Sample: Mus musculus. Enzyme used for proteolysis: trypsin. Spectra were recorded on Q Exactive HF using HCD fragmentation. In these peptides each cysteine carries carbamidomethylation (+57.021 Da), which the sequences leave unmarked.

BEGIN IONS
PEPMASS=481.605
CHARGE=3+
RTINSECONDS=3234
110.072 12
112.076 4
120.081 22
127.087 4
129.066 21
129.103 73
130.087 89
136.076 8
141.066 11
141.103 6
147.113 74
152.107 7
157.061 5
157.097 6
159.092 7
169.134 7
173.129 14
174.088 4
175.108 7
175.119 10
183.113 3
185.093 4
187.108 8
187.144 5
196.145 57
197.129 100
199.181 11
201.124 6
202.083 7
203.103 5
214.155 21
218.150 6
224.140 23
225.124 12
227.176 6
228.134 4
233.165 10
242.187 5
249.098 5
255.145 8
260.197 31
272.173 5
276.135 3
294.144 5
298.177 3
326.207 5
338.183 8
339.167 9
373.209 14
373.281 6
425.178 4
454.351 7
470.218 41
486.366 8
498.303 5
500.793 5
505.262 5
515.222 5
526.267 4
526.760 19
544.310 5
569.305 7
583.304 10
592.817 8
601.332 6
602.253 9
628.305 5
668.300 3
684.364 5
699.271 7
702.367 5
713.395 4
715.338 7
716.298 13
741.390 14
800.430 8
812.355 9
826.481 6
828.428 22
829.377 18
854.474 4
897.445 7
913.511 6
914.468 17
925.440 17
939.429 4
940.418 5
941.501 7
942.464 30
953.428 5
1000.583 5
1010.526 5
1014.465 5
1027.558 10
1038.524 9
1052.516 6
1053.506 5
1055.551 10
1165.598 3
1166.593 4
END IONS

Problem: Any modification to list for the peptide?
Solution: No, there is none to report.

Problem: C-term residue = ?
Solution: Residue: lysine (K).

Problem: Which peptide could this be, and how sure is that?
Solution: QLNSGADRDLLIK
Reliability: 0.99

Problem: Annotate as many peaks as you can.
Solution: 129.103 y1-H2O, 130.087 y1-NH3, 147.113 y1, 187.144 y3++, 214.155 a2, 224.140 b2-H2O, 225.124 b2-NH3, 242.187 y2-H2O, 260.197 y2, 338.183 b3-H2O, 339.167 b3-NH3, 373.281 y3, 470.218 b9-H2O++, 486.366 y4, 498.303 internal RDLL, 500.793 y9++, 526.760 b10-H2O++, 544.310 y10++, 583.304 b11-H2O++, 592.817 y11-NH3++, 601.332 y11++, 668.300 b7-H2O, 939.429 b9-H2O, 940.418 b9-NH3, 1000.583 y9, 1052.516 b10-H2O, 1053.506 b10-NH3, 1165.598 b11-H2O, 1166.593 b11-H2O M+1

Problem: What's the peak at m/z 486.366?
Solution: The ion y4 gives the peak at m/z 486.366; it corresponds to the last 4 residues (LLIK), charge 1+.

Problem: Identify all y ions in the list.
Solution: y1, y2, y3, y4, y9, y10 and y11.

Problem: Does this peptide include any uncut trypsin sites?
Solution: No cut occurred after R8, so the count is 1.